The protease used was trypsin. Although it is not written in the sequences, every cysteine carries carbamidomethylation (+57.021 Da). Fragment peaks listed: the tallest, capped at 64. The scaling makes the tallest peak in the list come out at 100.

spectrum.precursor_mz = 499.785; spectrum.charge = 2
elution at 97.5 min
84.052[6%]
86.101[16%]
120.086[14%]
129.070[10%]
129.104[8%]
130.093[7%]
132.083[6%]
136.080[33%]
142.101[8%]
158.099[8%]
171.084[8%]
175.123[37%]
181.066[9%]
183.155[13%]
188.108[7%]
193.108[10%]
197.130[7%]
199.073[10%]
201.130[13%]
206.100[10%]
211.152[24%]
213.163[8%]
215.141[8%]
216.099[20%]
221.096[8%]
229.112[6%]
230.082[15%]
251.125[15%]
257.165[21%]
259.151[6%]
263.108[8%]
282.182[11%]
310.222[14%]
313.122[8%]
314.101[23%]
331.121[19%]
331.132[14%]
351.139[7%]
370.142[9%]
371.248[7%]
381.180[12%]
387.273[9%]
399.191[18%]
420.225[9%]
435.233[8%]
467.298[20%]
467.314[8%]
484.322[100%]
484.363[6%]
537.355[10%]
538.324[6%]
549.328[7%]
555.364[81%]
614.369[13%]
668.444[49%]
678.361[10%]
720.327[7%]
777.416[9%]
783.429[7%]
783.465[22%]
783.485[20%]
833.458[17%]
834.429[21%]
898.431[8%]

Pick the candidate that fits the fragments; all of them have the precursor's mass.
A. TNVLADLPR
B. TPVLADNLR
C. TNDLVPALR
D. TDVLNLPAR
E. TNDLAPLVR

Candidate E, TNDLAPLVR.

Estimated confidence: very strong
Peak assignments:
* 387.273 = y3
* 484.322 = y4
* 555.364 = y5
* 668.444 = y6
* 783.465 = y7
* 216.099 = b2
* 331.121 = b3
* 257.165 = y2-NH3
* 467.298 = y4-NH3
* 199.073 = b2-NH3
* 314.101 = b3-NH3
* 282.182 = internal LAP